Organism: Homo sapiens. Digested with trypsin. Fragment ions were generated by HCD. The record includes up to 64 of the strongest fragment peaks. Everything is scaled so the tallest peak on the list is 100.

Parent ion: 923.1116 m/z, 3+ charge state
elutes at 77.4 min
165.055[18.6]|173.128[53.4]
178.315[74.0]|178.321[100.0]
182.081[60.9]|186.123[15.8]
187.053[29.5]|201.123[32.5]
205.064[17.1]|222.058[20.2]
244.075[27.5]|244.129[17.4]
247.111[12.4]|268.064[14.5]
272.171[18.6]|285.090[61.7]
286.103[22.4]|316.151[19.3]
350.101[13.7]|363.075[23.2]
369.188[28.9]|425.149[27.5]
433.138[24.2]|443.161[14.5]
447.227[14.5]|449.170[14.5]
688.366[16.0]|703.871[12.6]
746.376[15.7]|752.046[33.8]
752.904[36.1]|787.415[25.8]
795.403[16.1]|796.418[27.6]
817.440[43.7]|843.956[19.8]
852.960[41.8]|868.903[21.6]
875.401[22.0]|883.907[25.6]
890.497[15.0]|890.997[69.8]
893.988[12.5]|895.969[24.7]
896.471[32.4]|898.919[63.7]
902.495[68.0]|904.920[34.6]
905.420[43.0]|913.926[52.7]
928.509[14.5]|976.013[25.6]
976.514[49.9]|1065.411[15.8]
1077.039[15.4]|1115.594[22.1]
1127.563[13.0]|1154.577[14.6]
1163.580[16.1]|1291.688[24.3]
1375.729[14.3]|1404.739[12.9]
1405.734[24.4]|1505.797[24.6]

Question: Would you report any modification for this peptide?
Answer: Yes, it bears oxidation on M18.

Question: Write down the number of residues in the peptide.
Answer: Residues: 26.

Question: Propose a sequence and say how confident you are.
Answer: TVDKSTGKPTLYNVSLVM[+15.9949]SDTAGTCY (firm, 99%)

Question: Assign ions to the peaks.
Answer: 182.081 is y1, 285.090 is y2, 443.161 is y4, 201.123 is b2, 316.151 is b3, 817.440 is b8, 1291.688 is b12, 1405.734 is b13, 752.904 is b14++, 796.418 is b15++, 852.960 is b16++, 902.495 is b17++, 976.013 is b18++, 1077.039 is b20++, 1127.563 is b21++, 425.149 is y4-H2O, 787.415 is b15-H2O++, 843.956 is b16-H2O++, 893.988 is b17-NH3++, 1154.577 is b22-NH3++, 173.128 is a2, 350.101 is int. M[+15.9949]SD, 447.227 is int. SLVM[+15.9949], 449.170 is int. VM[+15.9949]SD, 688.366 is int. PTLYNV, 976.514 is b18++ iso1